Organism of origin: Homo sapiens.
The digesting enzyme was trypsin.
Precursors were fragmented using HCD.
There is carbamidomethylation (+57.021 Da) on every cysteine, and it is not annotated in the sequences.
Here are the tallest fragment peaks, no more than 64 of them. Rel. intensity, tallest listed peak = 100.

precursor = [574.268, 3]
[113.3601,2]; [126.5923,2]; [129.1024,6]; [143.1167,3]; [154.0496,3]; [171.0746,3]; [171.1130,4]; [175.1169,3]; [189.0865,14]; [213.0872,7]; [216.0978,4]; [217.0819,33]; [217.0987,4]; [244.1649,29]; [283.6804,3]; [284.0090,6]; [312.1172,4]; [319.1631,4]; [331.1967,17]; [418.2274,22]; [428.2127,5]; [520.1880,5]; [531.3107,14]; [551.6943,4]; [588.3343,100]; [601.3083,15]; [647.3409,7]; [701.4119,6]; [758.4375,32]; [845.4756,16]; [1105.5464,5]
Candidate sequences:
1. SQ[+0.9840]TDSPDGSSGLGISSPK - very strong
Mods: deamidation on Q2
Elemental formula: C69H113N19O32
Theoretical neutral mass: 1719.7799 Da
Explained intensity: 84%
Bond coverage: 10 of 17
Peak labels:
y6 588.33
b2 217.08
y8 758.44
y2 244.16
y4 418.23
y3 331.20
y9 845.48
y13²⁺ 601.31
y5 531.31
a2 189.09
int. PD 213.09
y7 701.41
y1-H2O 129.10
b5 520.19
int. GL 171.11
int. GL-CO 143.12